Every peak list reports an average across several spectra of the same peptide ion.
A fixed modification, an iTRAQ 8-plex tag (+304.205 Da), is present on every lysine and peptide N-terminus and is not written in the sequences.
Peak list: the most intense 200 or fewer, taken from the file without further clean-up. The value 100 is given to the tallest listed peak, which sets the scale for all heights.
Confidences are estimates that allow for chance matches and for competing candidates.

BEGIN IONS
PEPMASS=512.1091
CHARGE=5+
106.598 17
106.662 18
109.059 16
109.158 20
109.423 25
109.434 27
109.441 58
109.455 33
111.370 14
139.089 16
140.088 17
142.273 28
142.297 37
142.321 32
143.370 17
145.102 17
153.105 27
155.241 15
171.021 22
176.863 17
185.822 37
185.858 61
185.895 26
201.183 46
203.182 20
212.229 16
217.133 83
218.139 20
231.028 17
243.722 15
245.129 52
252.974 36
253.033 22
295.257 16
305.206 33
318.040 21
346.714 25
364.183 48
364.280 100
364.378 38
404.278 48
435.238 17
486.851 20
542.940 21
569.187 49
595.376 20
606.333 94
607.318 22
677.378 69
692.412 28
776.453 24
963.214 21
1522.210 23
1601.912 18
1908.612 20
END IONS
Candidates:
  VSDAVPFLADLKPSGK (fairly confident, 90%)
Modifications: only the fixed ones
Elemental formula: C96[13C]21H194N27[15N]3O32
Calculated monoisotopic mass: 2555.5091 Da
Intensity explained: 20%
Bonds covered: 6 of 15
Order taken from the database: S2-D3, P6-K12, S14-K16
Fragment annotation: y3 (595.376), y4 (692.412), y4^2 (346.714), b1 (404.278), b3 (606.333), b4 (677.378), b5 (776.453), cleaved tag (305.206)

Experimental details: The sample material stems from Arabidopsis thaliana. The technique used to fragment the peptides was HCD.